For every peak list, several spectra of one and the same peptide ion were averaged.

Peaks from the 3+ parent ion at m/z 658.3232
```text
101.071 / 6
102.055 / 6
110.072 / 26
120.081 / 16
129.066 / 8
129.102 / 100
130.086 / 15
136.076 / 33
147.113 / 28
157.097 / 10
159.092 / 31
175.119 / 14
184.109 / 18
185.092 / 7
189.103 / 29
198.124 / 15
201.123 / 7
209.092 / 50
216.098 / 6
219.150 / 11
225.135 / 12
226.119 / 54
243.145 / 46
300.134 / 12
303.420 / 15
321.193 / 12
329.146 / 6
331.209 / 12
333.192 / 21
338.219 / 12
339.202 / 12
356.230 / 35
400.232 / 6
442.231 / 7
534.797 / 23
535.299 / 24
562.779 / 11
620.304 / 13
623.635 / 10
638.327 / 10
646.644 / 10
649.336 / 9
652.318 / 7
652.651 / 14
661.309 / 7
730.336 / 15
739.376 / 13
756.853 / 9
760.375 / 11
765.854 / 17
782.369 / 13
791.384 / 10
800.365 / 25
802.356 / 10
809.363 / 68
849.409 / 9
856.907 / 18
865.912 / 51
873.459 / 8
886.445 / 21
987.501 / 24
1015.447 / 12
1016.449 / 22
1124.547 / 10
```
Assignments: y_1-H2O = 129.102 | y_14²⁺ = 809.363 | b_2-NH3 = 226.119 | y_15²⁺ = 865.912 | b_2 = 243.145 | b_3 = 356.230 | Y immonium = 136.076 | W immonium = 159.092 | y_1 = 147.113 | H immonium = 110.072 | y_14-H2O²⁺ = 800.365 | y_8 = 987.501 | y_7 = 886.445 | y_2 = 333.192 | y_15-H2O²⁺ = 856.907 | y_13²⁺ = 765.854 | F immonium = 120.081 | y_12²⁺ = 730.336 | y_1-NH3 = 130.086 | prec-NH3³⁺ = 652.651 | y_6 = 739.376 | y_16³⁺ = 620.304 | b_3-NH3 = 339.202 | b_3-H2O = 338.219 | b_2-H2O = 225.135 | y_9²⁺ = 562.779 | y_5 = 638.327 | y_9 = 1124.547 | b_8 = 849.409 | y_13-H2O²⁺ = 756.853 | AG internal = 129.066 | IS internal = 201.123 | prec-H2O³⁺ = 652.318 | AG-CO internal = 101.071 | SAG internal = 216.098
Peptide candidates:
#1 NKISAGYDHTFTFGTWK [very high]
PTMs: none; Calculated mass: 1971.9479 Da; Residues whose order the peaks leave open: G6-D8, F13-T15

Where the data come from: This sample is of Escherichia coli origin. Fragmentation was done with HCD.